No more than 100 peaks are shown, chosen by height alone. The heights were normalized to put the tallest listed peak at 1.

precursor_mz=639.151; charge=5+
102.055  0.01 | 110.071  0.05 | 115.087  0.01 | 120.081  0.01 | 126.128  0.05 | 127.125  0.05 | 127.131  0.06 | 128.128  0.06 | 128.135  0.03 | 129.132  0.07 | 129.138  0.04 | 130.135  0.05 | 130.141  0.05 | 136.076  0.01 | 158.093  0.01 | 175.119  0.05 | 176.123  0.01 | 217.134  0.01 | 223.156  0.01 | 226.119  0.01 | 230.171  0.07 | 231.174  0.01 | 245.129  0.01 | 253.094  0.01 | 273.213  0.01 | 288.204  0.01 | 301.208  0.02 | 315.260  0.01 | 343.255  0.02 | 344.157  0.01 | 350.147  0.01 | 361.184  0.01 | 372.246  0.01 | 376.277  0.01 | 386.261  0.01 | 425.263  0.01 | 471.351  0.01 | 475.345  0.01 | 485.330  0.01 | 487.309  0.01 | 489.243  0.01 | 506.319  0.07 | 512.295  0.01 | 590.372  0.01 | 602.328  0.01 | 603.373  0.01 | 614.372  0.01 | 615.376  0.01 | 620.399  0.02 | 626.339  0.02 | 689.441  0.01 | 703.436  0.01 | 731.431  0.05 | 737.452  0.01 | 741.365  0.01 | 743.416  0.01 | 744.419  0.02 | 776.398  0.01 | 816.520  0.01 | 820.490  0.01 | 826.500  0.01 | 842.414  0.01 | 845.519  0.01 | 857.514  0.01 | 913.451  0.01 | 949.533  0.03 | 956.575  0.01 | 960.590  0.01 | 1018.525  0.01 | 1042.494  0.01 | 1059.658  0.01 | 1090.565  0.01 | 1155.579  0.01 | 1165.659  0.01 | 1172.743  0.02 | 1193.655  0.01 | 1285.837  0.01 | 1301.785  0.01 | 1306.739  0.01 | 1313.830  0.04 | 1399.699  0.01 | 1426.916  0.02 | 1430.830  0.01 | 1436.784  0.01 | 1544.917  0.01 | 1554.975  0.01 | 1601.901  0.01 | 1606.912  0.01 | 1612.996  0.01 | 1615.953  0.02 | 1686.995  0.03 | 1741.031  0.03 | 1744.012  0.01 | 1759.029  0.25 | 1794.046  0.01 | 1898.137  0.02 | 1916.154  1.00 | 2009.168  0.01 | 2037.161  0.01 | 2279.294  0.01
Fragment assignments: 129.132 tag reporter; 506.319 b2; 230.171 intact tag; 127.131 tag reporter; 128.128 tag reporter; 127.125 tag reporter; 731.431 b4; 126.128 tag reporter; 110.071 immonium H; 175.119 y1; 130.141 tag reporter; 130.135 tag reporter; 129.138 tag reporter; 128.135 tag reporter; 343.255 b1; 626.339 y5; 703.436 a4; 120.081 immonium F; 1193.655 b8; 741.365 y6; 512.295 y4; 2037.161 b13; 913.451 y8; 102.055 immonium E; 1042.494 y9; 231.174 intact tag iso1; 136.076 immonium Y; 288.204 y2; 842.414 y7; 1306.739 b9; 2009.168 a13; 425.263 y3; 1165.659 a8; 315.260 a1; 1399.699 y12; 2279.294 b15; 603.373 b3; 176.123 y1 iso1; 1155.579 y10; 158.093 y1-NH3; 826.500 b5-H2O
Hits:
1) [TMT6plex]-IYPQIPDHLK[TMT6plex]EPFLEATDNSHLR [firm]
Modified residues: a TMT 6/10/11-plex tag on the N-terminus and a TMT 6/10/11-plex tag on K10; Elemental formula: C140[13C]8H229N35[15N]2O41; Theoretical neutral mass: 3190.7181 Da; Intensity explained: 35%; Bond coverage: 17 of 22; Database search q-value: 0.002; Protein's organism: Homo sapiens; Measured neutral mass: 3190.719 Da

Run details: The sample comes from Homo sapiens. For digestion, trypsin was used. Instrument | Q Exactive HF-X. The software merged each recognised isotope cluster into one peak at charge 1.